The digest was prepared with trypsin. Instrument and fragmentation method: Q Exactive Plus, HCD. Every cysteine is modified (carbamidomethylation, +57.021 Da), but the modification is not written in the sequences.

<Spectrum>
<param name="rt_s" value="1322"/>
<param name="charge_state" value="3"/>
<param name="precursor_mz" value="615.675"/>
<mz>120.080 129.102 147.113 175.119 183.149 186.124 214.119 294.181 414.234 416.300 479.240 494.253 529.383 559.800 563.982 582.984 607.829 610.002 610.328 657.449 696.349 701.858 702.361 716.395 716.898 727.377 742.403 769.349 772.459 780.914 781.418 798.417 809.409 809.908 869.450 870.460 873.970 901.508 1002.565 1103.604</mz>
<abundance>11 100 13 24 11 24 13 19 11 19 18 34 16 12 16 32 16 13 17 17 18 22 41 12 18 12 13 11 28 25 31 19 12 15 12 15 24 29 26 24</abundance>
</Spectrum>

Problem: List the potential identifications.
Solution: VGKETVQTTEDQILKR - 99%

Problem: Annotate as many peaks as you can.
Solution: a2 (129.102), y1 (175.119), int GK (186.124), b4 (414.234), y3 (416.300), y4 (529.383), y10-NH3++ (607.829), precursor-NH3+++ (610.002), y5 (657.449), y12++ (716.395), y12++ isotope (716.898), b7 (742.403), y6 (772.459), y13++ (780.914), y13++ isotope (781.418), y7 (901.508), y8 (1002.565), y9 (1103.604)

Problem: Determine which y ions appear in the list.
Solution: y1, y3, y4, y5, y6, y7, y8, y9, y12 and y13.

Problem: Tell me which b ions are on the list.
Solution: b4 and b7.

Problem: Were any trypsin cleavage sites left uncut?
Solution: Missed sites: 2, after K3 and K15.